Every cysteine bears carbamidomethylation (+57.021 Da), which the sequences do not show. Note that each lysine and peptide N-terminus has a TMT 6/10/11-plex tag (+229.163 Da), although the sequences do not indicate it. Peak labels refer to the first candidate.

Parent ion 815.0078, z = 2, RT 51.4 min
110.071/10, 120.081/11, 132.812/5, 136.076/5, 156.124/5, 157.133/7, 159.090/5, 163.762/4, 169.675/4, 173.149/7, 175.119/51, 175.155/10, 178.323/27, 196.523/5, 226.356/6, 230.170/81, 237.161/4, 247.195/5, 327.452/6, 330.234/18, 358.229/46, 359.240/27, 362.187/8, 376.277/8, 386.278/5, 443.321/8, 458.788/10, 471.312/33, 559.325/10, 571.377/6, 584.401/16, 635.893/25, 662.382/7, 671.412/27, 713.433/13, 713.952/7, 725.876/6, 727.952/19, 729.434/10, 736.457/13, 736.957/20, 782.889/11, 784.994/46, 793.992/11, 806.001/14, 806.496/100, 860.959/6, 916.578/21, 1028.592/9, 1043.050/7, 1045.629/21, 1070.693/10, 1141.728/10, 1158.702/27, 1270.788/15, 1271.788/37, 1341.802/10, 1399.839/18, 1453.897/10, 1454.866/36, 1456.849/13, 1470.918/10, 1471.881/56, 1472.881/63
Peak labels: 175.12 [y1], 359.24 [y3], 559.33 [y5], 916.58 [y6], 458.79 [y6(2+)], 1045.63 [y7], 1158.70 [y8], 1271.79 [y9], 358.23 [b1], 471.31 [b2], 584.40 [b3], 713.43 [b4], 1070.69 [b5], 1141.73 [b6], 571.38 [b6(2+)], 1270.79 [b7], 635.89 [b7(2+)], 1341.80 [b8], 671.41 [b8(2+)], 727.95 [b9(2+)], 1028.59 [y7-NH3], 330.23 [a1], 443.32 [a2], 806.00 [p-H2O(2+)], 806.50 [p-NH3(2+)], 230.17 [intact tag]
Peptide candidates:
- QLIEKAEALR 0.99
Formula: C67[13C]8H131N17[15N]2O20 | Precursor mass error: -1.0 ppm | Bonds covered: 9 of 9 | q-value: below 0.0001 | Organism: Homo sapiens

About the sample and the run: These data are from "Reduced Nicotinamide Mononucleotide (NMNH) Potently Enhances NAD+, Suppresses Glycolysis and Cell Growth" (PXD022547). The sample was obtained from Homo sapiens. Experimental condition: material: cultured cells. Protease used: trypsin. Mass spectrometer: Orbitrap Fusion Lumos. Fragmentation method: HCD.